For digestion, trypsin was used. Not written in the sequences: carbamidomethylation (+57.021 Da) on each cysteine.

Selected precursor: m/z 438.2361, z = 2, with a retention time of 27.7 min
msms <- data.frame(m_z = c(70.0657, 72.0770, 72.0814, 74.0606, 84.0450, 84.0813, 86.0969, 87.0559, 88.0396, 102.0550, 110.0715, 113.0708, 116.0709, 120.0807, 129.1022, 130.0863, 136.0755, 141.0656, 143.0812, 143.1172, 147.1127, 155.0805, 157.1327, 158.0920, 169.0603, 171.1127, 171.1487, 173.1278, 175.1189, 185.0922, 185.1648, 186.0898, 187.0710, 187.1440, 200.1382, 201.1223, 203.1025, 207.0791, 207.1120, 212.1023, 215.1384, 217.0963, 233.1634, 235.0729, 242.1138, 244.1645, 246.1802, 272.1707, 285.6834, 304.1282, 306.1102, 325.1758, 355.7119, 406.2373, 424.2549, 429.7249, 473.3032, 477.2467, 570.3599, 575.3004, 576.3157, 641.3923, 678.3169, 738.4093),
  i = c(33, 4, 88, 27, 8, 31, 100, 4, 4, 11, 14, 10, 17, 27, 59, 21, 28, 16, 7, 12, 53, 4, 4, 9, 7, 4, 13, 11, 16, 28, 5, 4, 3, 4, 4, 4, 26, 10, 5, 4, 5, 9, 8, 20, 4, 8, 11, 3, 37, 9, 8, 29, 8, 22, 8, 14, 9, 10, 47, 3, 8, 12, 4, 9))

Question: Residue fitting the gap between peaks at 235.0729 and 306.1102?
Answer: Delta = 71.0373; match: alanine (A) (residue mass 71.0371).

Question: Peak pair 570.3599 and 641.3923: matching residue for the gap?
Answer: Gap 71.0324: alanine (A), residue mass 71.0371.

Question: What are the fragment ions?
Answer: imm P at 70.0657, imm V at 72.0814, imm K-NH3 at 84.0813, imm L/I at 86.0969, imm N at 87.0559, y1-H2O+ at 129.1022, y1-NH3+ at 130.0863, y1+ at 147.1127, a2+ at 207.0791, internal PN at 212.1023, b2+ at 235.0729, b3-CH4SO+ at 242.1138, y2+ at 246.1802, y5++ at 285.6834, b3+ at 306.1102, y7-H2O++ at 355.7119, prec-CH4SO++ at 406.2373, internal PNLV at 424.2549, prec-NH3++ at 429.7249, y4+ at 473.3032, y5+ at 570.3599, y6+ at 641.3923

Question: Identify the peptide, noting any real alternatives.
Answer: M(ox)SAPNLVK (confidence 99%)

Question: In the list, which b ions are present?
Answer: b2 and b3.

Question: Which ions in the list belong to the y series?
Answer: y1, y2, y4, y5 and y6.

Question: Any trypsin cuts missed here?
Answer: None present.